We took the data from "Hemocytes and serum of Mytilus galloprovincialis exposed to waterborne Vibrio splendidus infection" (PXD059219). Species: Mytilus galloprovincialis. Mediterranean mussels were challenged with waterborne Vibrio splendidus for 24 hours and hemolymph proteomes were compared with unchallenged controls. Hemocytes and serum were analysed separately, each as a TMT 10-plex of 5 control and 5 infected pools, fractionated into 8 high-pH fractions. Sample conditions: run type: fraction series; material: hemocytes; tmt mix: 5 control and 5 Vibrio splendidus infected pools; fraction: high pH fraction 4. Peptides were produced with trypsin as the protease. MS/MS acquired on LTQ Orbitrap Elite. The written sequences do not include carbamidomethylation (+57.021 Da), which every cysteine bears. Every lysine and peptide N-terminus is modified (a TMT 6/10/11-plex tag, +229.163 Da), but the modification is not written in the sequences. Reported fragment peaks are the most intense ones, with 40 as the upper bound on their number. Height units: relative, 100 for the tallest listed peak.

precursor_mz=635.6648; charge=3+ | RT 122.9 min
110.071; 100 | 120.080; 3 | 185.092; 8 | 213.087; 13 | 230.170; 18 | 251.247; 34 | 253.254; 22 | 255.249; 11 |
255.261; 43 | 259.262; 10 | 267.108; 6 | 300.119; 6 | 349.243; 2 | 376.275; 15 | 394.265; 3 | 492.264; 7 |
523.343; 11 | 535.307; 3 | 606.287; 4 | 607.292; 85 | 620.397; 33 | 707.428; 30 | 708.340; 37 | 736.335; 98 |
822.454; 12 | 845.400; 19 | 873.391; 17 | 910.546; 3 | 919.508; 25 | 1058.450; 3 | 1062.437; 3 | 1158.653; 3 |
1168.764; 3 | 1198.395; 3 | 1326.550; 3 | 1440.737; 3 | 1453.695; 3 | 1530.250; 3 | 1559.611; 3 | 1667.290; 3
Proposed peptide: FN(+0.98)DEHIPDSPFK (very likely)
Modifications: deamidation on N2; Precursor error: +0.2 ppm; Explained intensity: 77%; Backbone bonds with an ion: 10 of 11; Organism: Mytilus galloprovincialis; Measured neutral mass: 1903.973 Da; Order not shown by the fragments: F1-N2
Labelled peaks: 110.071 (imm(H)), 120.080 (imm(F)), 185.092 (int SP), 213.087 (int PD), 230.170 (tag ion), 267.108 (int EH), 300.119 (int PDS), 349.243 (a1), 376.275 (y1), 492.264 (b2), 523.343 (y2), 607.292 (b3), 620.397 (y3), 707.428 (y4), 708.340 (a4), 736.335 (b4), 822.454 (y5), 845.400 (a5), 873.391 (b5), 919.508 (y6)